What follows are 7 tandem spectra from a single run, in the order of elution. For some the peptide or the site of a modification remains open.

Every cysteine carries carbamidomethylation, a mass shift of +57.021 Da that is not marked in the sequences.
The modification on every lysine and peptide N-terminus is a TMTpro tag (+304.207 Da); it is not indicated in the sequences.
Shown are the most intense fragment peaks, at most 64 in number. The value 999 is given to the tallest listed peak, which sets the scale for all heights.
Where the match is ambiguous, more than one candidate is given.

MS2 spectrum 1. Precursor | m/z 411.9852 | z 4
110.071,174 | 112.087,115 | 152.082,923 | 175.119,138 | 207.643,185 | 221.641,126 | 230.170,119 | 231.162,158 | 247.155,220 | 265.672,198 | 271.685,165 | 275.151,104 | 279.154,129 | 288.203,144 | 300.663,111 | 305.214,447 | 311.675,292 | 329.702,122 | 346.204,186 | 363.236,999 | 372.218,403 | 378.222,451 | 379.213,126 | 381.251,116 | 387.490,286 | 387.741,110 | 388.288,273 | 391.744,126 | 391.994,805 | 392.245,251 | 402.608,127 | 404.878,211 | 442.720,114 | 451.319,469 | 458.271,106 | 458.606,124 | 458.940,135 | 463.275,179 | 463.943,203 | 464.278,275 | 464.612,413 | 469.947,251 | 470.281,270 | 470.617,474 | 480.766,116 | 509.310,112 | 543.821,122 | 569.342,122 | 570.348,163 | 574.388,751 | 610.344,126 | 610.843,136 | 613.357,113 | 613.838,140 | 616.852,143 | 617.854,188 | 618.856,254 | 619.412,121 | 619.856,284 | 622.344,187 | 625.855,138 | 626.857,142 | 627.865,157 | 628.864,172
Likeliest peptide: RS(+79.97)QQGPRK (very likely, 90%)
Annotation:
110.071,174 = unknown | 112.087,115 = Imm-R-NH3 | 152.082,923 = unknown | 175.119,138 = unknown | 207.643,185 = unknown | 221.641,126 = unknown | 230.170,119 = unknown | 231.162,158 = b1^2 | 247.155,220 = unknown | 265.672,198 = b2-H3PO4^2 | 271.685,165 = unknown | 275.151,104 = unknown | 279.154,129 = unknown | 288.203,144 = unknown | 300.663,111 = unknown | 305.214,447 = intact tag | 311.675,292 = unknown | 329.702,122 = b3-H3PO4^2 | 346.204,186 = unknown | 363.236,999 = unknown | 372.218,403 = unknown | 378.222,451 = unknown | 379.213,126 = unknown | 381.251,116 = y4^2 | 387.490,286 = prec-H3PO4^4 | 387.741,110 = prec-H3PO4^4 13C | 388.288,273 = unknown | 391.744,126 = unknown | 391.994,805 = unknown | 392.245,251 = unknown | 402.608,127 = unknown | 404.878,211 = unknown | 442.720,114 = b4^2 | 451.319,469 = y1 | 458.271,106 = unknown | 458.606,124 = unknown | 458.940,135 = unknown | 463.275,179 = unknown | 463.943,203 = unknown | 464.278,275 = unknown | 464.612,413 = unknown | 469.947,251 = unknown | 470.281,270 = unknown | 470.617,474 = unknown | 480.766,116 = unknown | 509.310,112 = y6^2 | 543.821,122 = y7-H3PO4^2 | 569.342,122 = unknown | 570.348,163 = unknown | 574.388,751 = unknown | 610.344,126 = unknown | 610.843,136 = unknown | 613.357,113 = unknown | 613.838,140 = unknown | 616.852,143 = unknown | 617.854,188 = unknown | 618.856,254 = unknown | 619.412,121 = unknown | 619.856,284 = unknown | 622.344,187 = unknown | 625.855,138 = unknown | 626.857,142 = unknown | 627.865,157 = unknown | 628.864,172 = unknown

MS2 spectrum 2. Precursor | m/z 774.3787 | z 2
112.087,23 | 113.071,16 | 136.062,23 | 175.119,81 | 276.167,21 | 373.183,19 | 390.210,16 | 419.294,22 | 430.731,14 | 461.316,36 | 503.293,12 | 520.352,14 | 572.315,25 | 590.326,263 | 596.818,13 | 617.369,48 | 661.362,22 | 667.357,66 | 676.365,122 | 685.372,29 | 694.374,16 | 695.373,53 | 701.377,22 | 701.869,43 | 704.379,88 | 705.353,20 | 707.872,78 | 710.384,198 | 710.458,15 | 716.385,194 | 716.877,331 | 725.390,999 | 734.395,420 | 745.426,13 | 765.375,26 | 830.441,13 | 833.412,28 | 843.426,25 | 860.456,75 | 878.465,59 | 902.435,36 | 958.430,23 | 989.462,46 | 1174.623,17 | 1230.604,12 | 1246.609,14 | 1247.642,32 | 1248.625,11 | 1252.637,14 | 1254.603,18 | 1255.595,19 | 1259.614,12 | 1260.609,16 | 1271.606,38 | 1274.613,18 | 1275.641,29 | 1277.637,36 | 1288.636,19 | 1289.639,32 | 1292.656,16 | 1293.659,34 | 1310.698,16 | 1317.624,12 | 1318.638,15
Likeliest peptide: RSS(+79.97)QDSLNTR (likely, 80%); or RS(+79.97)SQDSLNTR (long shot, 20%)
Too few site-determining ions to place the modification firmly.
Annotation for the first candidate:
112.087,23 = Imm-R-NH3 | 113.071,16 = unknown | 136.062,23 = unknown | 175.119,81 = y1 | 276.167,21 = y2 | 373.183,19 = y3-NH3 | 390.210,16 = y3 | 419.294,22 = unknown | 430.731,14 = b5-H3PO4^2 | 461.316,36 = b1 | 503.293,12 = y4 | 520.352,14 = a2 | 572.315,25 = y5-H2O | 590.326,263 = y5 | 596.818,13 = unknown | 617.369,48 = b3-H3PO4 | 661.362,22 = unknown | 667.357,66 = unknown | 676.365,122 = unknown | 685.372,29 = unknown | 694.374,16 = unknown | 695.373,53 = unknown | 701.377,22 = unknown | 701.869,43 = unknown | 704.379,88 = unknown | 705.353,20 = y6 | 707.872,78 = unknown | 710.384,198 = unknown | 710.458,15 = unknown | 716.385,194 = unknown | 716.877,331 = unknown | 725.390,999 = prec-H3PO4^2 | 734.395,420 = unknown | 745.426,13 = b4-H3PO4 | 765.375,26 = prec-H2O^2 | 830.441,13 = unknown | 833.412,28 = y7 | 843.426,25 = unknown | 860.456,75 = b5-H3PO4 | 878.465,59 = unknown | 902.435,36 = y8-H3PO4 | 958.430,23 = b5 | 989.462,46 = y9-H3PO4 | 1174.623,17 = b8-H3PO4 | 1230.604,12 = unknown | 1246.609,14 = unknown | 1247.642,32 = unknown | 1248.625,11 = unknown | 1252.637,14 = unknown | 1254.603,18 = unknown | 1255.595,19 = unknown | 1259.614,12 = unknown | 1260.609,16 = unknown | 1271.606,38 = unknown | 1274.613,18 = unknown | 1275.641,29 = unknown | 1277.637,36 = unknown | 1288.636,19 = unknown | 1289.639,32 = unknown | 1292.656,16 = unknown | 1293.659,34 = unknown | 1310.698,16 = unknown | 1317.624,12 = unknown | 1318.638,15 = unknown

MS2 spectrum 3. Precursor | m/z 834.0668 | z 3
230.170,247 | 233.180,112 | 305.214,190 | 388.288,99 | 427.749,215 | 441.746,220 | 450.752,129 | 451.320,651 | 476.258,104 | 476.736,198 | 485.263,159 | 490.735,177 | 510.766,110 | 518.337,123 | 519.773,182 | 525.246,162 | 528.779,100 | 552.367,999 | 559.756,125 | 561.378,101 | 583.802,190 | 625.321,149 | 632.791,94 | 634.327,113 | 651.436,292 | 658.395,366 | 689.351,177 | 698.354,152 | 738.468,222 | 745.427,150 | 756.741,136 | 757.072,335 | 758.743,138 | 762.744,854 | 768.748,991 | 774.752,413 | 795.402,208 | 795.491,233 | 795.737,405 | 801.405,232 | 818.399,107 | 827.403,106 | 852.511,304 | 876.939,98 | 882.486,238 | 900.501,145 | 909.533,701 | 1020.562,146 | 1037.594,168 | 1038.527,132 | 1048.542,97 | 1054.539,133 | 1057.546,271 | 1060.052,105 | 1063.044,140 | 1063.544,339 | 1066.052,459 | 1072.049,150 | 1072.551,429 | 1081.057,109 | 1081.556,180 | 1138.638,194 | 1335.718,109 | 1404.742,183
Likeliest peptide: GRAS(+79.97)SHSS(+79.97)QTQGGGSVTK (long shot, 30%); or GRAS(+79.97)SHS(+79.97)SQTQGGGSVTK (long shot, 25%); or GRASS(+79.97)HSS(+79.97)QTQGGGSVTK (long shot, 15%); or GRASS(+79.97)HS(+79.97)SQTQGGGSVTK (long shot, 15%)
Too few site-determining ions to place the modification firmly.
Annotation for the first candidate:
230.170,247 = unknown | 233.180,112 = unknown | 305.214,190 = intact tag | 388.288,99 = unknown | 427.749,215 = unknown | 441.746,220 = b6-H3PO4^2 | 450.752,129 = unknown | 451.320,651 = y1 | 476.258,104 = unknown | 476.736,198 = unknown | 485.263,159 = b7-H3PO4^2 | 490.735,177 = b6^2 | 510.766,110 = unknown | 518.337,123 = b2 | 519.773,182 = unknown | 525.246,162 = b7-H2O^2 | 528.779,100 = unknown | 552.367,999 = y2 | 559.756,125 = unknown | 561.378,101 = a3 | 583.802,190 = unknown | 625.321,149 = unknown | 632.791,94 = b9-H3PO4^2 | 634.327,113 = unknown | 651.436,292 = y3 | 658.395,366 = b4-H3PO4 | 689.351,177 = unknown | 698.354,152 = unknown | 738.468,222 = y4 | 745.427,150 = b5-H3PO4 | 756.741,136 = unknown | 757.072,335 = unknown | 758.743,138 = unknown | 762.744,854 = unknown | 768.748,991 = unknown | 774.752,413 = unknown | 795.402,208 = unknown | 795.491,233 = y5 | 795.737,405 = unknown | 801.405,232 = prec-H3PO4^3 | 818.399,107 = unknown | 827.403,106 = unknown | 852.511,304 = y6 | 876.939,98 = unknown | 882.486,238 = b6-H3PO4 | 900.501,145 = unknown | 909.533,701 = y7 | 1020.562,146 = y8-NH3 | 1037.594,168 = y8 | 1038.527,132 = unknown | 1048.542,97 = unknown | 1054.539,133 = unknown | 1057.546,271 = unknown | 1060.052,105 = unknown | 1063.044,140 = unknown | 1063.544,339 = unknown | 1066.052,459 = unknown | 1072.049,150 = unknown | 1072.551,429 = unknown | 1081.057,109 = unknown | 1081.556,180 = unknown | 1138.638,194 = y9 | 1335.718,109 = y11-H3PO4 | 1404.742,183 = unknown

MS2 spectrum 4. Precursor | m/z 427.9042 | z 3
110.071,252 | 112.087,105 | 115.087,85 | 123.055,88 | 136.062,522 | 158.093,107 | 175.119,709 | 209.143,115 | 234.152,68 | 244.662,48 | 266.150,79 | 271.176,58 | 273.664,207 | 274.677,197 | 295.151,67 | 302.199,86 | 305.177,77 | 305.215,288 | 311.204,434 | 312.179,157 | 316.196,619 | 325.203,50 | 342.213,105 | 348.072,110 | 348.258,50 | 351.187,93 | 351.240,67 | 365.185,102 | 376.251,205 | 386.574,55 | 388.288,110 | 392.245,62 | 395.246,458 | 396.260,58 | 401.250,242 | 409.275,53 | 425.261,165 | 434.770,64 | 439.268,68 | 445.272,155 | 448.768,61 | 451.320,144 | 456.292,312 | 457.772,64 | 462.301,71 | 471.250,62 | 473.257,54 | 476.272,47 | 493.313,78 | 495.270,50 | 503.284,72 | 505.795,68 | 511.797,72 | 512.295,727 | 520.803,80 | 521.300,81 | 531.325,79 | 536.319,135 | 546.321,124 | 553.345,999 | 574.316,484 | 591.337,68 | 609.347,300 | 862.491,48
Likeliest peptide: SRT(+79.97)PPAIR (near certain, 98%)
Annotation:
110.071,252 = unknown | 112.087,105 = Imm-R-NH3 | 115.087,85 = unknown | 123.055,88 = unknown | 136.062,522 = unknown | 158.093,107 = y1-NH3 | 175.119,709 = y1 | 209.143,115 = unknown | 234.152,68 = unknown | 244.662,48 = unknown | 266.150,79 = internal-PPA | 271.176,58 = y2-NH3 | 273.664,207 = unknown | 274.677,197 = b2^2 | 295.151,67 = unknown | 302.199,86 = unknown | 305.177,77 = unknown | 305.215,288 = intact tag | 311.204,434 = unknown | 312.179,157 = unknown | 316.196,619 = b3-H3PO4^2 | 325.203,50 = unknown | 342.213,105 = y3-NH3 | 348.072,110 = unknown | 348.258,50 = unknown | 351.187,93 = unknown | 351.240,67 = unknown | 365.185,102 = b3^2 | 376.251,205 = unknown | 386.574,55 = unknown | 388.288,110 = unknown | 392.245,62 = b1 | 395.246,458 = prec-H3PO4^3 | 396.260,58 = unknown | 401.250,242 = unknown | 409.275,53 = unknown | 425.261,165 = unknown | 434.770,64 = unknown | 439.268,68 = y4-NH3 | 445.272,155 = unknown | 448.768,61 = b6-H3PO4^2 | 451.320,144 = unknown | 456.292,312 = y4 | 457.772,64 = unknown | 462.301,71 = unknown | 471.250,62 = unknown | 473.257,54 = unknown | 476.272,47 = unknown | 493.313,78 = unknown | 495.270,50 = unknown | 503.284,72 = unknown | 505.795,68 = unknown | 511.797,72 = unknown | 512.295,727 = unknown | 520.803,80 = unknown | 521.300,81 = unknown | 531.325,79 = b2-NH3 | 536.319,135 = y5-NH3 | 546.321,124 = unknown | 553.345,999 = y5 | 574.316,484 = unknown | 591.337,68 = unknown | 609.347,300 = unknown | 862.491,48 = unknown

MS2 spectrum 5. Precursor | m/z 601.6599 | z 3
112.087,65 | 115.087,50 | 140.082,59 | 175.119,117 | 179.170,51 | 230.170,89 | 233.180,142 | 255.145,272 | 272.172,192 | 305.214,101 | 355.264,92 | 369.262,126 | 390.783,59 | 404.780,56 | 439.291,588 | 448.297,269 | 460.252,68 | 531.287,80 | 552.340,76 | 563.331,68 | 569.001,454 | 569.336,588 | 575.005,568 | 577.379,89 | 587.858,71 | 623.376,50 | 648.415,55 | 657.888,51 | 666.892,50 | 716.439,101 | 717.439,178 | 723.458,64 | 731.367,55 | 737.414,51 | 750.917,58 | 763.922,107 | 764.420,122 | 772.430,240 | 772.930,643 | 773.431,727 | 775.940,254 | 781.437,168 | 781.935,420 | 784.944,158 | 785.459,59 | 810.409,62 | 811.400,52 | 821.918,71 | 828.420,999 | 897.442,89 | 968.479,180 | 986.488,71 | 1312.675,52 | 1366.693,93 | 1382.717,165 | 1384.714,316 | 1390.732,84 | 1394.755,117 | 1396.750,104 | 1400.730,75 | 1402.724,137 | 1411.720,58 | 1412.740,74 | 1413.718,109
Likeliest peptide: KAS(+79.97)PEAASTPR (near certain, 99%)
Annotation:
112.087,65 = Imm-R-NH3 | 115.087,50 = unknown | 140.082,59 = unknown | 175.119,117 = y1 | 179.170,51 = unknown | 230.170,89 = unknown | 233.180,142 = unknown | 255.145,272 = y2-NH3 | 272.172,192 = y2 | 305.214,101 = intact tag | 355.264,92 = unknown | 369.262,126 = b1^2 | 390.783,59 = unknown | 404.780,56 = b2^2 | 439.291,588 = b3-H3PO4^2 | 448.297,269 = unknown | 460.252,68 = y4 | 531.287,80 = y5 | 552.340,76 = b5-H3PO4^2 | 563.331,68 = unknown | 569.001,454 = prec-H3PO4^3 | 569.336,588 = prec-H3PO4^3 13C | 575.005,568 = unknown | 577.379,89 = unknown | 587.858,71 = b6-H3PO4^2 | 623.376,50 = b7-H3PO4^2 | 648.415,55 = unknown | 657.888,51 = unknown | 666.892,50 = b8-H3PO4^2 | 716.439,101 = unknown | 717.439,178 = unknown | 723.458,64 = unknown | 731.367,55 = y7 | 737.414,51 = unknown | 750.917,58 = unknown | 763.922,107 = unknown | 764.420,122 = unknown | 772.430,240 = unknown | 772.930,643 = unknown | 773.431,727 = unknown | 775.940,254 = unknown | 781.437,168 = unknown | 781.935,420 = unknown | 784.944,158 = unknown | 785.459,59 = unknown | 810.409,62 = y8-H2O | 811.400,52 = y8-NH3 | 821.918,71 = unknown | 828.420,999 = y8 | 897.442,89 = y9-H3PO4 | 968.479,180 = y10-H3PO4 | 986.488,71 = unknown | 1312.675,52 = unknown | 1366.693,93 = unknown | 1382.717,165 = unknown | 1384.714,316 = unknown | 1390.732,84 = unknown | 1394.755,117 = unknown | 1396.750,104 = unknown | 1400.730,75 = unknown | 1402.724,137 = unknown | 1411.720,58 = unknown | 1412.740,74 = b8-H2O | 1413.718,109 = b8-NH3

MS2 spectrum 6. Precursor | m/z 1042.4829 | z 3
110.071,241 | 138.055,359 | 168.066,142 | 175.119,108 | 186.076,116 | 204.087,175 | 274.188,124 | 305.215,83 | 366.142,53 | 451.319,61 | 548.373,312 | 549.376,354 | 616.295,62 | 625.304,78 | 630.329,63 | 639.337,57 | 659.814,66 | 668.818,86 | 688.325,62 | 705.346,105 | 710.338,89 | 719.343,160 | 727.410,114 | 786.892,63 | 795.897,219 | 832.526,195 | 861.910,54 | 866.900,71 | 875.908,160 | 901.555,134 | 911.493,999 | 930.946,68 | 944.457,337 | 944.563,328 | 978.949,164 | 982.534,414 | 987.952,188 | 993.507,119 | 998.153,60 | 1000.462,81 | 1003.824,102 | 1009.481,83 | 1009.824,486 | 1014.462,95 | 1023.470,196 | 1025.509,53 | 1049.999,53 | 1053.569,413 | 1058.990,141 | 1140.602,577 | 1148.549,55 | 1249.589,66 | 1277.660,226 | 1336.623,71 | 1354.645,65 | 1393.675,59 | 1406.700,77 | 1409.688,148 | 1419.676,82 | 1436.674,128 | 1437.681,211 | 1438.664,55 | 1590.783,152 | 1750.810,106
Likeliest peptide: SRDES(+79.97)ASETSTPSEHSAAPSPQVEVR (toss-up, 45%); or S(+79.97)RDESASETSTPSEHSAAPSPQVEVR (long shot, 35%); or SRDESAS(+79.97)ETSTPSEHSAAPSPQVEVR (long shot, 15%)
Too few site-determining ions to place the modification firmly.
Annotation for the first candidate:
110.071,241 = Imm-H | 138.055,359 = unknown | 168.066,142 = unknown | 175.119,108 = y1 | 186.076,116 = unknown | 204.087,175 = unknown | 274.188,124 = y2 | 305.215,83 = intact tag | 366.142,53 = unknown | 451.319,61 = unknown | 548.373,312 = unknown | 549.376,354 = unknown | 616.295,62 = unknown | 625.304,78 = b9-H3PO4^2 | 630.329,63 = y12-H2O^2 | 639.337,57 = y12^2 | 659.814,66 = unknown | 668.818,86 = b10-H3PO4^2 | 688.325,62 = unknown | 705.346,105 = unknown | 710.338,89 = unknown | 719.343,160 = b11-H3PO4^2 | 727.410,114 = y6 | 786.892,63 = y15-H2O^2 | 795.897,219 = y15^2 | 832.526,195 = unknown | 861.910,54 = unknown | 866.900,71 = unknown | 875.908,160 = b14-H3PO4^2 | 901.555,134 = unknown | 911.493,999 = y8 | 930.946,68 = unknown | 944.457,337 = unknown | 944.563,328 = unknown | 978.949,164 = unknown | 982.534,414 = y9 | 987.952,188 = b16-H3PO4^2 | 993.507,119 = unknown | 998.153,60 = unknown | 1000.462,81 = unknown | 1003.824,102 = unknown | 1009.481,83 = unknown | 1009.824,486 = prec-H3PO4^3 | 1014.462,95 = unknown | 1023.470,196 = b17-H3PO4^2 | 1025.509,53 = unknown | 1049.999,53 = unknown | 1053.569,413 = y10 | 1058.990,141 = b18-H3PO4^2 | 1140.602,577 = y11 | 1148.549,55 = b8-H3PO4 | 1249.589,66 = b9-H3PO4 | 1277.660,226 = y12 | 1336.623,71 = b10-H3PO4 | 1354.645,65 = unknown | 1393.675,59 = unknown | 1406.700,77 = y13 | 1409.688,148 = unknown | 1419.676,82 = unknown | 1436.674,128 = unknown | 1437.681,211 = b11-H3PO4 | 1438.664,55 = unknown | 1590.783,152 = y15 | 1750.810,106 = b14-H3PO4

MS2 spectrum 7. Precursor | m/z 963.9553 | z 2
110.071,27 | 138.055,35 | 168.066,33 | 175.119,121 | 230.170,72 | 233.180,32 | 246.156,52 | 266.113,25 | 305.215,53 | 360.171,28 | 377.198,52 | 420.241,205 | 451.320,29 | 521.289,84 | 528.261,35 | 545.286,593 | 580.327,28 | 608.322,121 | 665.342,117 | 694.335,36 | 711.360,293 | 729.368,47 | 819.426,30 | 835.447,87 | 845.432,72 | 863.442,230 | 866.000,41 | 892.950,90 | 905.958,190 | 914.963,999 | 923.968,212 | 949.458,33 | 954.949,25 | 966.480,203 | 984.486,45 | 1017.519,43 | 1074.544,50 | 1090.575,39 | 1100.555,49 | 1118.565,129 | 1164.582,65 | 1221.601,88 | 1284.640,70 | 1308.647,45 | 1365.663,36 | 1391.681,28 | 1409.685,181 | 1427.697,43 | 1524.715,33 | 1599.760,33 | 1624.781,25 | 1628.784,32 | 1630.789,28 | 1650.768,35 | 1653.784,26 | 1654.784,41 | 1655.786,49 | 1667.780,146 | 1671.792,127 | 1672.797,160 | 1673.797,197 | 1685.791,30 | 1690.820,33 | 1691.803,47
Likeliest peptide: DTSGPTPGTPS(+79.97)PAMAR (very likely, 95%)
Annotation:
110.071,27 = unknown | 138.055,35 = unknown | 168.066,33 = unknown | 175.119,121 = y1 | 230.170,72 = unknown | 233.180,32 = unknown | 246.156,52 = y2 | 266.113,25 = unknown | 305.215,53 = intact tag | 360.171,28 = y3-NH3 | 377.198,52 = y3 | 420.241,205 = b1 | 451.320,29 = unknown | 521.289,84 = b2 | 528.261,35 = y5-NH3 | 545.286,593 = y5 | 580.327,28 = a3 | 608.322,121 = b3 | 665.342,117 = b4 | 694.335,36 = unknown | 711.360,293 = y7-H3PO4 | 729.368,47 = unknown | 819.426,30 = unknown | 835.447,87 = a6 | 845.432,72 = b6-H2O | 863.442,230 = b6 | 866.000,41 = unknown | 892.950,90 = unknown | 905.958,190 = unknown | 914.963,999 = prec-H3PO4^2 | 923.968,212 = unknown | 949.458,33 = unknown | 954.949,25 = prec-H2O^2 | 966.480,203 = y10-H3PO4 | 984.486,45 = unknown | 1017.519,43 = b8 | 1074.544,50 = unknown | 1090.575,39 = a9 | 1100.555,49 = b9-H2O | 1118.565,129 = b9 | 1164.582,65 = y12-H3PO4 | 1221.601,88 = y13-H3PO4 | 1284.640,70 = b11-H3PO4 | 1308.647,45 = y14-H3PO4 | 1365.663,36 = unknown | 1391.681,28 = unknown | 1409.685,181 = y15-H3PO4 | 1427.697,43 = unknown | 1524.715,33 = unknown | 1599.760,33 = unknown | 1624.781,25 = unknown | 1628.784,32 = unknown | 1630.789,28 = unknown | 1650.768,35 = unknown | 1653.784,26 = unknown | 1654.784,41 = unknown | 1655.786,49 = unknown | 1667.780,146 = unknown | 1671.792,127 = unknown | 1672.797,160 = unknown | 1673.797,197 = unknown | 1685.791,30 = unknown | 1690.820,33 = unknown | 1691.803,47 = unknown

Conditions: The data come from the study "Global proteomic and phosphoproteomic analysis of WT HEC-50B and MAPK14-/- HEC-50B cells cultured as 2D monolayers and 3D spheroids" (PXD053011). The sample originates from Homo sapiens. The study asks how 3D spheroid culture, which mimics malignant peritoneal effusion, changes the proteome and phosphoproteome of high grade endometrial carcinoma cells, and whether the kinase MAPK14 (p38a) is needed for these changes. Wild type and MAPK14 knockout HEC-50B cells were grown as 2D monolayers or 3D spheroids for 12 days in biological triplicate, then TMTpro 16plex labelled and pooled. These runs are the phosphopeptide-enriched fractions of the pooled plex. Sample conditions: strain: HEC-50B; material: cells; time: 12 days culture; extract: phosphopeptides (Fe-NTA enrichment); mixed conditions: wild type and MAPK14 knockout, 2D monolayer and 3D spheroid; fraction: 4. Digestion enzyme: trypsin. Fragmentation by HCD; spectra measured on Orbitrap Exploris 480.